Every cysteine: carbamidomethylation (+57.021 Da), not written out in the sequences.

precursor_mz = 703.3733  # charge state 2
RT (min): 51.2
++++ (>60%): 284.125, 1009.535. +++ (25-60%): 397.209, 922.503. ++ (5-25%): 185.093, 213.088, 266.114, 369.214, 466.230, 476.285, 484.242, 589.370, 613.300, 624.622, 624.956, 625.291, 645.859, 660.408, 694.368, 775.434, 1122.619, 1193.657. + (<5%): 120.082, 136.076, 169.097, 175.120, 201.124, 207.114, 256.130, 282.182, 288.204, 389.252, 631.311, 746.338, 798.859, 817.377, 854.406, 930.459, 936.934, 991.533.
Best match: DPALSFDAISTLR (confident)
Modified residues: none
Monoisotopic mass: 1404.7249 Da
Error: +5.1 ppm
Explained intensity: 92%
Protein match: Stromelysin-2 (MMP10, P09238)
Taxon: Homo sapiens
Observed mass: 1404.732 Da
Order taken from the database: none
Labelled peaks: Imm-F 120.08, internal PA 169.10, y1 175.12, a2 185.09, internal LS 201.12, b2 213.09, a3 256.13, b3-H2O 266.11, internal PAL 282.18, b3 284.13, y2 288.20, a4 369.21, y3 389.25, b4 397.21, b5-H2O 466.23, y4 476.29, b5 484.24, y5 589.37, b6-H2O 613.30, b6 631.31, y12^2 645.86, y6 660.41, prec-H2O^2 694.37, b7 746.34, y7 775.43, b8 817.38, y8 922.50, b9 930.46, y9-H2O 991.53, y9 1009.54, y10 1122.62, y11 1193.66

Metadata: Species of origin: Homo sapiens. Precursor fragmentation: HCD.